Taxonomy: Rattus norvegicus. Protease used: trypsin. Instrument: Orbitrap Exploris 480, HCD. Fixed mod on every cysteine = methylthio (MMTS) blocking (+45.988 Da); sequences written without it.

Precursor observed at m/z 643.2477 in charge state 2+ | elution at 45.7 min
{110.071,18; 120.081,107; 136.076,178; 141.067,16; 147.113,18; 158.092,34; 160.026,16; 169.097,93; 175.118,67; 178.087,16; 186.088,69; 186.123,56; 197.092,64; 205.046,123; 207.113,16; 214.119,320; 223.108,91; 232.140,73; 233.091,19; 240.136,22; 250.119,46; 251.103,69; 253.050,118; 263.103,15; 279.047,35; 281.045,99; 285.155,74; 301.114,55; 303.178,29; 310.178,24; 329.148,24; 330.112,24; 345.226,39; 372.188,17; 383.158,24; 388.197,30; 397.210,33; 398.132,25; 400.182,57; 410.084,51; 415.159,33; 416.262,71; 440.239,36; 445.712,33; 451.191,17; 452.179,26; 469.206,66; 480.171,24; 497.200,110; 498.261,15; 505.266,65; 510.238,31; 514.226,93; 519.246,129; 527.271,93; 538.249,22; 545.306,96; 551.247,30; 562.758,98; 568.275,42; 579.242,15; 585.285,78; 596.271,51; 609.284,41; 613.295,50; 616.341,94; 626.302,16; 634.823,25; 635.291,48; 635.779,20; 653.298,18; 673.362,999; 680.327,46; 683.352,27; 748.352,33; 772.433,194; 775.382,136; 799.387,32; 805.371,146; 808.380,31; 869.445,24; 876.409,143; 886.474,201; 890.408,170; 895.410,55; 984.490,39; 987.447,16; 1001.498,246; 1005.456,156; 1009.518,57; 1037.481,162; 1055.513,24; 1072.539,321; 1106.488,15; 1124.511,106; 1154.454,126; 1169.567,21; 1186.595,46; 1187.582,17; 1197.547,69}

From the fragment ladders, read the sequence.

Given a precursor m/z of 643.2477 and a charge of 2+, the neutral mass equals 1284.481 Da.

y ions, from the C-terminus, starting at water plus a proton (19.018):
y1 147.113: +128.095 = K
y2 310.178: +163.065 = Y
y3 397.210: +87.032 = S
y4 498.261: +101.051 = T
y5 585.285: +87.024 = S
y6 748.352: +163.067 = Y
y7 805.371: +57.019 = G
y8 876.409: +71.038 = A
y9 1005.456: +129.047 = E
y10 1154.454: +148.998 = C(+45.99)
From: last y ion; to: whole peptide (MH+); difference: 131.03 = M

The b-ion series, read from the N-terminus, with a start of 1.007 (one proton):
b2 281.045: +280.038 = a gap (could be C(+45.99) + M, in either order)
b3 410.084: +129.039 = E

This spectrum was matched to MCEAGYSTSYK, which has a computed mass of 1284.482 Da.

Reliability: secure
Ions assigned: 136.076 (Imm-Y), 147.113 (y1), 253.050 (a2), 281.045 (b2), 310.178 (y2), 397.210 (y3), 410.084 (b3), 498.261 (y4), 585.285 (y5), 748.352 (y6), 805.371 (y7), 876.409 (y8), 987.447 (y9-H2O), 1005.456 (y9), 1154.454 (y10)
Further peaks fit a co-eluting peptide: VNADNVGAEALGR (2+), giving 175.118 (y1), 214.119 (b2), 232.140 (y2), 285.155 (b3), 345.226 (y3), 400.182 (b4), 416.262 (y4), 514.226 (b5), 545.306 (y5), 613.295 (b6), 616.341 (y6), 673.362 (y7), 772.433 (y8), 886.474 (y9), 1001.498 (y10), 1072.539 (y11)